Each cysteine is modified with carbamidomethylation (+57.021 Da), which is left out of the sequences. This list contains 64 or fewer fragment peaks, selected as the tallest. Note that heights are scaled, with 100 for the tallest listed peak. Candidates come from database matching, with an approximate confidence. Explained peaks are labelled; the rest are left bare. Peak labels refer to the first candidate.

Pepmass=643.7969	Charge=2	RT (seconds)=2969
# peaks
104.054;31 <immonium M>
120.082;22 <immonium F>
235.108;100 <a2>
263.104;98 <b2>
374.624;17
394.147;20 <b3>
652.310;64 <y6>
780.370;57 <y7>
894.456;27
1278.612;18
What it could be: {"DFMIQGGDFTR": 0.90}
Intensity explained: 86%; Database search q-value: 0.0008; Species: Mus musculus; Neutral mass: 1285.579 Da; Residues whose order the peaks leave open: D1-F2, G6-R11

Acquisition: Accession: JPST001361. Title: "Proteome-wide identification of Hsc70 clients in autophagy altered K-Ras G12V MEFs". The biological material was derived from Mus musculus. Sample details: strain: mouse embryonic fibroblasts, K-Ras G12V; material: cells; extract: Hsc70 co-immunoprecipitation. Proteins were proteolysed with trypsin. Measurements were performed with Q Exactive as the instrument.